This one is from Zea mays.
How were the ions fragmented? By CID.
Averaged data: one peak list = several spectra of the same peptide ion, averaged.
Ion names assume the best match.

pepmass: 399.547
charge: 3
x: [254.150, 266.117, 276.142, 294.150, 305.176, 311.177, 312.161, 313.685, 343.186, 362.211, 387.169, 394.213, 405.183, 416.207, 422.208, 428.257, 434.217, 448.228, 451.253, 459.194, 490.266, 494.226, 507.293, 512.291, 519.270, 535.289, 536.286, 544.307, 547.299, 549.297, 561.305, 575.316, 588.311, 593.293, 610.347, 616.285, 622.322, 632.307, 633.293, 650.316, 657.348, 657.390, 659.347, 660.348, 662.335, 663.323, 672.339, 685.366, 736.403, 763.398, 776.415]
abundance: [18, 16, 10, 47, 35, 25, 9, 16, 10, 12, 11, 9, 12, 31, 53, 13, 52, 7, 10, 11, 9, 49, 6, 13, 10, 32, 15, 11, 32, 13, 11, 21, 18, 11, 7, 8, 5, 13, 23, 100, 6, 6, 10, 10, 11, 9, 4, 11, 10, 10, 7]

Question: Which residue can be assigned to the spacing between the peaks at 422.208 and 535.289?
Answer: With a residue mass of 113.084, leucine or isoleucine (L/I) matches the gap of 113.081.

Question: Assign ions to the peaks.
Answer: 305.176 (y(3) +TGK), 434.217 (y(4) +E), 547.299 (y(5) +I), 294.150 (b(3) +GVH), 422.208 (b(4) +Q), 535.289 (b(5) +L), 650.316 (b(6) +D), 763.398 (b(7) +I), 416.207 (y(4)-H2O), 276.142 (b(3)-H2O), 405.183 (b(4)-NH3), 632.307 (b(6)-H2O), 633.293 (b(6)-NH3), 394.213 (a(4)), 507.293 (a(5)), 622.322 (a(6)), 266.117 (HQ internal), 459.194 (DIET internal), 494.226 (HQLD internal), 536.286 (b(5) 13C)

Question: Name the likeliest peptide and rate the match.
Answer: GVHQLDIETGK [firm]